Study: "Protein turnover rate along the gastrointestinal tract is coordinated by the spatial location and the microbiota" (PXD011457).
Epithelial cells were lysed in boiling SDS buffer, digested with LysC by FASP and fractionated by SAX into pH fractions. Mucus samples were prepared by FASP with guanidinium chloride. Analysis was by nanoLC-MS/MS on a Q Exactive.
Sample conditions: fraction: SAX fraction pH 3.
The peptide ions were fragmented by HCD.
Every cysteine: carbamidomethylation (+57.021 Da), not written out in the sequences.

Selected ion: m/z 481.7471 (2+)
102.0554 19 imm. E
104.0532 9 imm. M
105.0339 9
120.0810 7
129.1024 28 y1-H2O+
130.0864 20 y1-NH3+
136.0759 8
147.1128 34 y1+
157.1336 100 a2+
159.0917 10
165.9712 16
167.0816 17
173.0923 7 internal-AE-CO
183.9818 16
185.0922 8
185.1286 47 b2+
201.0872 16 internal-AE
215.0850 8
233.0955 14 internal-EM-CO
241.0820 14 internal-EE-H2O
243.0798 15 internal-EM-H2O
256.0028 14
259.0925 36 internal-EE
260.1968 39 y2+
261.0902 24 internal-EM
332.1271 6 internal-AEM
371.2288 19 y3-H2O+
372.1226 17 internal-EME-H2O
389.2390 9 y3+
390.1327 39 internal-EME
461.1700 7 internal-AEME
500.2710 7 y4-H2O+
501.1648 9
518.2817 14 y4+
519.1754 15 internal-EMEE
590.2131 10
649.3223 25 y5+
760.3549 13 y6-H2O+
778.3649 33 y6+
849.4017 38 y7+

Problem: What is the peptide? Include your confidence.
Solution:
#1 LAEMEEIK, 99%

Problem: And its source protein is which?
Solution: Early endosome antigen 1 (Eea1, Q8BL66), residues 1126 to 1133.